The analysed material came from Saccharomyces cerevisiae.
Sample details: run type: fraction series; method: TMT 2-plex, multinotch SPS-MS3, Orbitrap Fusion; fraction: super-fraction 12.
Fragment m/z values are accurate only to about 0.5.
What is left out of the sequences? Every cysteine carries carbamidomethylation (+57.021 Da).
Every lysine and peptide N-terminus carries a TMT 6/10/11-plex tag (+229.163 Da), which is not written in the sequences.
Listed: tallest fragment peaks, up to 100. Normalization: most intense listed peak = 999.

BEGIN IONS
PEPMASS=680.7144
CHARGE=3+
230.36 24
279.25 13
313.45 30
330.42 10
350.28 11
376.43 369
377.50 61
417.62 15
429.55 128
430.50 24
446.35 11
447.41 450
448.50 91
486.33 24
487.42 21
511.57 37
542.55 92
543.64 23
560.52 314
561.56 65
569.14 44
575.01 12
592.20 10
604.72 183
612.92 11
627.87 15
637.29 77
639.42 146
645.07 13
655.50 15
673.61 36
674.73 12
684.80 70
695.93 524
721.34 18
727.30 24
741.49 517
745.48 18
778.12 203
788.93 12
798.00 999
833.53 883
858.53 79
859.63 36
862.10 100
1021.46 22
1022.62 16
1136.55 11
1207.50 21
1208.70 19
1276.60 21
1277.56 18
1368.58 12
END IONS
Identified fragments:
| m/z | ion |
|---|---|
| 376.43 | y1 +K |
| 447.41 | y2 +A |
| 560.52 | y3 +L |
| 673.61 | y4 +I |
| 833.53 | y5 +C |
| 858.53 | b5 |
| 1021.46 | b6 +Y |
| 511.57 | b6++ |
| 569.14 | b7++ +D |
| 1207.50 | b8 +A |
| 604.72 | b8++ |
| 684.80 | b9++ +C |
| 542.55 | y3-H2O |
| 639.42 | y9-H2O++ |
| 695.93 | y10-H2O++ |
| 429.55 | y2-H2O or b5++ |
| 377.50 | y1 iso1 |
| 448.50 | y2 iso1 |
| 543.64 | y3-H2O iso1 |
| 561.56 | y3 iso1 |
| 674.73 | y4 iso1 |
| 859.63 | b5 iso1 |
| 1022.62 | b6 iso1 |
ID: LCELIYDACILAK, probability 99%
Molecular formula: C86[13C]8H156N18[15N]2O25S2
Error: +0.6 ppm
Explained intensity: 62%
Observed mass: 2039.121 Da